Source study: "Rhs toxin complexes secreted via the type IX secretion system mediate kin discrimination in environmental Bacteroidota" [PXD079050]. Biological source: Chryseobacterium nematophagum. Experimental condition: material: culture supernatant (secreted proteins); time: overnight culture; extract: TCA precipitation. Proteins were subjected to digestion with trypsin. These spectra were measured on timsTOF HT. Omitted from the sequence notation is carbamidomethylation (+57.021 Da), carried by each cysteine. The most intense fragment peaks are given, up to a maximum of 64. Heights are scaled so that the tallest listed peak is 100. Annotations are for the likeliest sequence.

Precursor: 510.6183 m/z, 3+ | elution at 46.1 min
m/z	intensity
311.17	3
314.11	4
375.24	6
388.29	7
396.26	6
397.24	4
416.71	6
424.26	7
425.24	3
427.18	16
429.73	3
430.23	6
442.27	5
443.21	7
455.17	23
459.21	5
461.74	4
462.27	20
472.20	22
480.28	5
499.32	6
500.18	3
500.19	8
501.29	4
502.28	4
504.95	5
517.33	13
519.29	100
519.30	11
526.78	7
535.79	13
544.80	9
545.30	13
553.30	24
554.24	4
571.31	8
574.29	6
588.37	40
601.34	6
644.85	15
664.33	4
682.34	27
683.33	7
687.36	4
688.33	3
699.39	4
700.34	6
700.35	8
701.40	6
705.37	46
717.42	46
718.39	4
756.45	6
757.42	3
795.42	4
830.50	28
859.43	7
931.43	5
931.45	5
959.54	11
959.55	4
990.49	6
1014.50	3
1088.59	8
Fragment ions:
b3-H2O	311.17
y3	388.29
b4-H2O	424.26
b4-NH3	425.24
b4	442.27
int. ELEA	443.21
int. SIEE	459.21
y8++	480.28
y4-H2O	499.32
precursor-NH3+++	504.95
y4	517.33
y9-H2O++	535.79
y9++	544.80
b5-H2O	553.30
b5	571.31
y5	588.37
y10++	601.34
y11++	644.85
b6-H2O	682.34
b6-NH3	683.33
y6-H2O	699.39
b6	700.35
y12++	701.40
y6	717.42
b7-H2O	795.42
y7	830.50
y8	959.54
y9	1088.59
Call: QLSIEELEAEIKK
Confidence: 99%
PTMs: none | Molecular formula: C67H116N16O24 | Theoretical neutral mass: 1528.8348 Da | Precursor error: -1.2 ppm | Bond coverage: 10 of 12 | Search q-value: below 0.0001 | Precursor neutral mass: 1528.833 Da | Residues the ladder does not order: I11-K13